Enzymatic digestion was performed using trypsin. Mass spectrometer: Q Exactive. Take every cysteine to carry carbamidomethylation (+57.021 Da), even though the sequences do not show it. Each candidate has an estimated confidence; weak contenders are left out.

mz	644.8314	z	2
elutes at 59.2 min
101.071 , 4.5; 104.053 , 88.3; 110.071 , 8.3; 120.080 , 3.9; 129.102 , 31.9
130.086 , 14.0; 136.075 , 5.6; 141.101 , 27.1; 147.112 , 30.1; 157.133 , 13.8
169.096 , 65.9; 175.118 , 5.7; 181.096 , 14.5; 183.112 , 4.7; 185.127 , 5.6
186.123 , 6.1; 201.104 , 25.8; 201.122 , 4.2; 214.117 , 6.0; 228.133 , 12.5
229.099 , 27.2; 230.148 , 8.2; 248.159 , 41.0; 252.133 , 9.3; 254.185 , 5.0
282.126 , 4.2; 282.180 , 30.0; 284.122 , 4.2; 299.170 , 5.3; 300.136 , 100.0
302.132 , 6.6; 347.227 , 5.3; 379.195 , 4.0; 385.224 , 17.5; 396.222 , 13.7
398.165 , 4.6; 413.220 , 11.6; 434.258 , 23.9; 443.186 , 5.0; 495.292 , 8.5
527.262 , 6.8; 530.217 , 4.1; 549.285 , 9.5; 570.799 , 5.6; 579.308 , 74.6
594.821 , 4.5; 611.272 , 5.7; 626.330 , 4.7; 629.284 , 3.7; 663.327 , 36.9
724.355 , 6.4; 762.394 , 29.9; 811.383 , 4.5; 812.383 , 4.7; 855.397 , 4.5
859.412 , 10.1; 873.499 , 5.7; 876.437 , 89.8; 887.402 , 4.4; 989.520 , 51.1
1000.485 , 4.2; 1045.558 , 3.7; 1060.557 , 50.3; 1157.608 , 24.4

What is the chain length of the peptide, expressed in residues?
Residue count: 12.

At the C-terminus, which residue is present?
K (lysine).

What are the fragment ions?
y1 147.112 | y2 248.159 | y3 347.227 | y4 434.258 | y5 549.285 | y6 663.327 | y7 762.394 | y8 876.437 | y9 989.520 | y10 1060.557 | y11 1157.608 | y11^2 579.308 | b2 229.099 | b3 300.136 | b4 413.220 | b5 527.262 | b6 626.330 | b8 855.397 | y1-H2O 129.102 | y1-NH3 130.086 | y2-H2O 230.148 | y8-NH3 859.412 | y11-NH3^2 570.799 | b3-H2O 282.126 | a2 201.104 | a4 385.224 | int PA-CO 141.101 | int AI-CO 157.133 | int PA 169.096 | int VT-H2O 183.112 | int AI 185.127 | int NV-CO 186.123 | int VT 201.122 | int NV 214.117 | int IN 228.133 | int PAI 282.180 | int DSV-H2O 284.122 | int AIN 299.170 | int DSV 302.132 | int PAIN 396.222 | int NVND 443.186 | int PAINV 495.292 | Imm-M 104.053

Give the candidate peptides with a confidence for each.
MPAINVNDSVTK - firm, 99%

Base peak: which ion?
The ion at m/z 300.136 is b3, corresponding to the first 3 residues (MPA), charge 1+.

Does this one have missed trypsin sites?
No.

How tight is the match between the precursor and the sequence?
theoretical_mz=644.8319; error=-0.8 ppm.

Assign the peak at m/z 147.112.
Assignment for m/z 147.112: y1, i.e. the last residue (K), charge 1+.